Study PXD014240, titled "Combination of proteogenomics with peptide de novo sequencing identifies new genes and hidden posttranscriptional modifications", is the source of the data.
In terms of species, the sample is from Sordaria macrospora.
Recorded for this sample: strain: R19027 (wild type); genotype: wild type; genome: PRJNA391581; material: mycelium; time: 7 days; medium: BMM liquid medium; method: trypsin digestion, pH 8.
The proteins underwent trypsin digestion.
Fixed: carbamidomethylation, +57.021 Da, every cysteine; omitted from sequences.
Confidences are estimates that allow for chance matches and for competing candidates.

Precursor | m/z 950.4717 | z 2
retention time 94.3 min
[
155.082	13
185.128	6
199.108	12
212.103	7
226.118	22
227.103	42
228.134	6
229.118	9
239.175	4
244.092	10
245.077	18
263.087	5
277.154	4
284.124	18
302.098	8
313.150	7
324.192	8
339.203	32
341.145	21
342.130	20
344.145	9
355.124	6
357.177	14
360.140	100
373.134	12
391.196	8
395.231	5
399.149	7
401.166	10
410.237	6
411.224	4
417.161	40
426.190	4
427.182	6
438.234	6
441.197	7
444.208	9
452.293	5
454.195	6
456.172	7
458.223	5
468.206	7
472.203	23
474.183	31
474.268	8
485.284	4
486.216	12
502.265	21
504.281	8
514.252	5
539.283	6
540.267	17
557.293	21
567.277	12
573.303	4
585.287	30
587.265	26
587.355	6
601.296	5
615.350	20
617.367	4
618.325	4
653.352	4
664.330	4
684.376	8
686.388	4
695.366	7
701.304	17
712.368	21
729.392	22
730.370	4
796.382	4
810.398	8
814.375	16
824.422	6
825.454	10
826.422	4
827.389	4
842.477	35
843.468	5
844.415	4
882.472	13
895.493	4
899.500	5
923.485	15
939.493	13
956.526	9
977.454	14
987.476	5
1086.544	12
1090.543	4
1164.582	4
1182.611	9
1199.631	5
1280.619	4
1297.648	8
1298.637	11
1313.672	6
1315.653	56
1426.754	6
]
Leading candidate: LAGDEVPQLYLNLGGPED
Estimated confidence: 99%
Mods: none | Mass error: +1.4 ppm | Backbone bonds with an ion: 13 of 17 | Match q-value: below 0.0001 | Protein match: Beta-glucosidase cel3A (SMACR_04515, A0A8S8ZR20) | Species: Sordaria macrospora | Measured neutral mass: 1898.929 Da | Peptide ends: one end was not made by the enzyme | Stretches of unproven order: L1-A2, G3-D4, P7-Q8, E17-D18
Ion assignments: 155.082 = int GP; 185.128 = b_2+; 199.108 = int PE-CO; 212.103 = int GGP; 226.118 = int PQ; 227.103 = int PE; 228.134 = int LN; 229.118 = int EV; 244.092 = int AGD; 245.077 = y_2-H2O+; 263.087 = y_2+; 277.154 = int LY; 284.124 = int GPE; 302.098 = int GDE; 339.203 = int PQL; 341.145 = int GGPE; 342.130 = y_3-H2O+; 344.145 = int DEV; 357.177 = b_4+; 360.140 = y_3+; 373.134 = int AGDE; 391.196 = int YLN; 399.149 = y_4-H2O+; 401.166 = int GDEV; 417.161 = y_4+; 441.197 = int DEVP; 456.172 = y_5-H2O+; 458.223 = a_5+; 468.206 = b_5-H2O+; 474.183 = y_5+; 486.216 = b_5+; 502.265 = int PQLY; 504.281 = int LYLN; 557.293 = a_6+; 567.277 = b_6-H2O+; 585.287 = b_6+; 587.265 = y_6+; 615.350 = int PQLYL; 664.330 = b_7-H2O+; 701.304 = y_7+; 729.392 = int PQLYLN; 796.382 = y_8-H2O+; 810.398 = b_8+; 895.493 = a_9+; 923.485 = b_9+; 977.454 = y_9+; 1086.544 = b_10+; 1090.543 = y_10+; 1182.611 = b_11-NH3+; 1199.631 = b_11+; 1297.648 = y_12-H2O+; 1313.672 = b_12+; 1315.653 = y_12+; 1426.754 = b_13+